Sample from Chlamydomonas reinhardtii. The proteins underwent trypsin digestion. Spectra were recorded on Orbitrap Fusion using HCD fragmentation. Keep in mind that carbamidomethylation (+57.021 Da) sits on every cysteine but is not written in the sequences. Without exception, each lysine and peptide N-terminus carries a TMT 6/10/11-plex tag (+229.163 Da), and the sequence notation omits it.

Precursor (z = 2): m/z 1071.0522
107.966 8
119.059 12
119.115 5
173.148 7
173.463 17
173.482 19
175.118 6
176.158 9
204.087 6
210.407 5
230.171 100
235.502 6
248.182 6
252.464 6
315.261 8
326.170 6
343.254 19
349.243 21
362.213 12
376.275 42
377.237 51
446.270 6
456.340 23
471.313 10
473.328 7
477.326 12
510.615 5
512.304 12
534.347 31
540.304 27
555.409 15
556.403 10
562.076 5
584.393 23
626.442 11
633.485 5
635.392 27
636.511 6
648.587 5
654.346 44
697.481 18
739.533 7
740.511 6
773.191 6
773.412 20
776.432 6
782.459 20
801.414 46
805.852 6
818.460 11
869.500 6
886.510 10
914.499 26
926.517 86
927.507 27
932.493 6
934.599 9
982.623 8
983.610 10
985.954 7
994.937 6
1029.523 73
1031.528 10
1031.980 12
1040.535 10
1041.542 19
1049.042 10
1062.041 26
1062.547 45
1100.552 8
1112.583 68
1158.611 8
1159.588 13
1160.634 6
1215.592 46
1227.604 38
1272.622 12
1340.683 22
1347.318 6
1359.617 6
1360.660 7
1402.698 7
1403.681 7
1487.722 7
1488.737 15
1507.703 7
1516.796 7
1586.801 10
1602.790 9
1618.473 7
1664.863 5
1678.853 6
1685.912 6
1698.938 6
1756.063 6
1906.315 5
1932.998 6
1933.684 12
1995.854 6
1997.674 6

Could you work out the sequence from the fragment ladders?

From precursor m/z 1071.0522 and charge 2+, the neutral mass comes to 2140.090 Da.

y ions, from the C-terminus, starting at water plus a proton (19.018):
y1 376.275: +357.257 = K(+229.16)
y2 477.326: +101.051 = T
y3 534.347: +57.021 = G
y4 635.392: +101.045 = T
y5 782.459: +147.067 = F
y6 869.500: +87.041 = S
y7 926.517: +57.017 = G
y8 1041.542: +115.025 = D
y9 1112.583: +71.041 = A
y10 1227.604: +115.021 = D
y11 1340.683: +113.079 = L/I
Intact peptide (MH+) less the final y ion: 800.41 = a gap of unknown composition

Series: b; read from: N-terminus; start: a proton (1.007):
b1 377.237: +376.230 = F with the terminal +229.16
b2 540.304: +163.067 = Y
b3 654.346: +114.042 = N
b4 801.414: +147.068 = F
b5 914.499: +113.085 = L/I
b6 1029.523: +115.024 = D
b7 1100.552: +71.029 = A
b8 1215.592: +115.040 = D
b9 1272.622: +57.030 = G

The peptide that matches is FYNFLDADGSFTGTK, with a calculated mass of 2140.088 Da. Telling L from I takes more than these masses.

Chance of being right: 99%
Ions assigned: y_1+ (376.275) | y_2+ (477.326) | y_3+ (534.347) | y_4+ (635.392) | y_5+ (782.459) | y_6+ (869.500) | y_7+ (926.517) | y_8+ (1041.542) | y_9+ (1112.583) | y_10+ (1227.604) | y_11+ (1340.683) | b_1+ (377.237) | b_2+ (540.304) | b_3+ (654.346) | b_4+ (801.414) | b_5+ (914.499) | b_6+ (1029.523) | b_7+ (1100.552) | b_8+ (1215.592) | b_9+ (1272.622) | b_10+ (1359.617) | a_1+ (349.243) | a_2+ (512.304) | parent-H2O++ (1062.041) | parent-NH3++ (1062.547) | whole tag (230.171)